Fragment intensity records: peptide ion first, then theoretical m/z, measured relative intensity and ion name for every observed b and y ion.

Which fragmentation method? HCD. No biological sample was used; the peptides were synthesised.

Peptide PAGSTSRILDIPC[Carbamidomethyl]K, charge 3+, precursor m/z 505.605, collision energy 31
147.113 25 y1
169.097 31 b2
226.119 10 b3
307.143 19 y2
313.151 7 b4
329.169 3 b7^2+
385.711 3 b8^2+
404.196 96 y3
499.767 50 b10^2+
517.280 51 y4
551.308 3 y9^2+
556.309 10 b11^2+
601.832 6 y10^2+
604.835 2 b12^2+
632.307 4 y5
645.348 8 y11^2+
657.331 2 b7
673.858 79 y12^2+
709.377 100 y13^2+
745.391 3 y6
770.416 2 b8
858.475 2 y7
998.527 16 b10
1111.611 8 b11

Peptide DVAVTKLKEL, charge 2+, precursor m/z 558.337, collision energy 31
132.102 8 y1
215.103 100 b2
261.145 4 y2
286.140 89 b3
366.237 8 y6^2+
385.208 12 b4
389.239 23 y3
415.771 13 y7^2+
451.289 62 y8^2+
486.256 7 b5
492.790 16 b9^2+
500.824 10 y9^2+
502.324 18 y4
614.351 2 b6
630.419 22 y5
727.435 13 b7
731.466 88 y6
830.535 44 y7
855.530 8 b8
901.572 85 y8
984.572 3 b9

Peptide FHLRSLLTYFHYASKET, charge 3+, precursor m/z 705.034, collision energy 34
120.066 65 y1
285.135 74 b2
377.203 10 y3
377.722 35 b6^2+
418.201 31 y7^2+
434.264 32 b7^2+
464.235 15 y4
484.787 42 b8^2+
491.735 11 y8^2+
535.272 13 y5
566.319 52 b9^2+
639.853 23 b10^2+
641.352 10 b5
680.333 13 y11^2+
698.336 45 y6
708.383 71 b11^2+
754.436 33 b6
789.914 32 b12^2+
825.433 43 b13^2+
835.394 20 y7
867.520 37 b7
868.949 16 b14^2+
932.996 16 b15^2+
968.568 48 b8
1131.631 54 b9
1278.699 100 b10
1415.758 13 b11

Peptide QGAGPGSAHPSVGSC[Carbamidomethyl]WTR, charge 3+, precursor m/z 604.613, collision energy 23
186.087 10 b2
257.124 16 b3
314.146 3 b4
382.178 6 b9^2+
383.669 3 y6^2+
462.246 3 y3
525.245 52 y9^2+
593.775 13 y10^2+
595.781 6 b14^2+
622.277 3 y4
629.293 35 y11^2+
672.809 35 y12^2+
701.320 45 y13^2+
709.309 6 y5
749.846 100 y14^2+
766.330 16 y6
778.357 68 y15^2+
813.876 29 y16^2+
842.386 16 y17^2+
865.398 6 y7
952.431 3 y8
1049.483 23 y9

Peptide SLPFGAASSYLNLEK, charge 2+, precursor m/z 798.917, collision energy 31
147.113 8 y1
201.123 11 b2
276.155 7 y2
298.176 7 b3
389.239 9 y3
503.282 22 y4
573.303 2 b6
616.366 15 y5
650.333 5 y12^2+
698.859 85 y13^2+
731.372 1 b8
755.401 3 y14^2+
779.430 12 y6
866.462 22 y7
953.494 52 y8
1024.531 51 y9
1095.568 20 y10
1152.589 100 y11
1299.658 39 y12
1396.711 19 y13

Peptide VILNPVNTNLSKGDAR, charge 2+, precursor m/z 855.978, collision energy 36
175.119 23 y1
213.160 94 b2
246.156 100 y2
326.244 19 b3
361.183 4 y3
418.204 8 y4
538.278 6 y10^2+
587.812 5 y11^2+
633.331 19 y6
636.339 42 y12^2+
746.416 12 y7
860.458 17 y8
961.506 30 y9
1075.549 64 y10
1174.617 16 y11
1271.670 99 y12
1385.713 15 y13
1498.797 7 y14

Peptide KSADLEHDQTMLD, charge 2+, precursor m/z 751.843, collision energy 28
134.045 1 y1
216.134 5 b2
247.129 34 y2
287.171 2 b3
378.169 8 y3
402.198 12 b4
448.709 4 b8^2+
479.217 4 y4
512.738 26 b9^2+
515.282 6 b5
563.262 100 b10^2+
607.276 7 y5
628.782 89 b11^2+
644.325 9 b6
685.324 55 b12^2+
781.384 9 b7
859.361 7 y7
896.411 11 b8
988.404 3 y8
1024.469 8 b9
1101.488 3 y9
1125.517 8 b10
1216.515 1 y10
1256.558 6 b11

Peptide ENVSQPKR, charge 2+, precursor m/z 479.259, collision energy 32
175.119 25 y1
244.093 44 b2
308.182 7 y5^2+
343.161 5 b3
357.716 6 y6^2+
400.267 72 y3
528.325 24 y4
615.357 100 y5
714.426 39 y6
828.469 4 y7

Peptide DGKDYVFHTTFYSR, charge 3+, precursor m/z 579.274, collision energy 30
173.056 3 b2
175.119 4 y1
262.151 2 y2
301.151 10 b3
387.693 4 y6^2+
416.178 16 b4
425.214 13 y3
456.222 33 y7^2+
481.722 26 b8^2+
529.756 21 y8^2+
532.246 15 b9^2+
572.283 29 y4
660.822 19 y10^2+
673.330 63 y5
678.309 18 b6
718.336 68 y11^2+
774.378 100 y6
782.383 4 y12^2+
810.894 3 y13^2+
825.378 32 b7
911.437 21 y7
962.437 3 b8
1058.505 11 y8

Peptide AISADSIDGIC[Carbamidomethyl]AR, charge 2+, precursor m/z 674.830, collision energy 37
175.119 14 y1
185.128 34 b2
246.156 6 y2
272.160 12 b3
406.187 17 y3
446.221 2 y8^2+
519.271 5 y4
545.257 1 b6
576.292 100 y5
691.319 54 y6
804.403 18 y7
891.435 42 y8
1006.462 28 y9
1077.499 13 y10
1164.531 40 y11

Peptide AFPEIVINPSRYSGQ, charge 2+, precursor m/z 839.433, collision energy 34
147.076 10 y1
204.098 8 y2
219.113 9 b2
291.130 3 y3
316.166 4 b3
397.693 2 y7^2+
445.208 14 b4
558.292 13 b5
610.294 4 y5
657.361 9 b6
697.326 6 y6
730.381 3 y13^2+
770.445 2 b7
794.379 100 y7
908.422 86 y8
1021.506 87 y9
1120.575 67 y10
1224.674 2 b11
1233.659 27 y11
1362.701 11 y12
1459.754 18 y13
1474.769 1 b13
1531.790 2 b14

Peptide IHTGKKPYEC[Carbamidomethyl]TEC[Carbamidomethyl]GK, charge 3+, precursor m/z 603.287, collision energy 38
147.113 11 y1
204.134 21 y2
251.150 100 b2
269.161 6 b5^2+
352.198 6 b3
364.165 43 y3
493.208 14 y4
572.226 7 y9^2+
594.255 14 y5
636.273 8 y10^2+
728.832 4 y12^2+
754.286 22 y6
779.355 14 y13^2+
847.885 2 y14^2+
883.328 15 y7
1046.392 13 y8
1143.445 59 y9
1271.539 6 y10

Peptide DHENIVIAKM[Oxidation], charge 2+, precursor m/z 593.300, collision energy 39
166.053 64 y1
253.093 100 b2
294.148 47 y2
365.185 25 y3
382.136 33 b3
478.269 8 y4
496.179 41 b4
535.787 4 y9^2+
577.338 4 y5
609.263 48 b5
708.331 29 b6
821.415 7 b7
892.452 3 b8

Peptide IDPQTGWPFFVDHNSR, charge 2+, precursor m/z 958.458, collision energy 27
175.119 1 y1
229.118 1 b2
262.151 1 y2
376.194 2 y3
454.230 1 b4
513.253 10 y4
555.277 3 b5
559.773 3 y9^2+
612.299 4 b6
628.280 7 y5
652.812 1 y10^2+
681.323 1 y11^2+
727.348 5 y6
731.847 4 y12^2+
798.378 17 b7
844.402 100 y14^2+
874.417 5 y7
901.916 5 y15^2+
1021.485 3 y8
1118.538 67 y9
1304.617 6 y10
1361.639 12 y11
1462.686 9 y12
1590.745 1 y13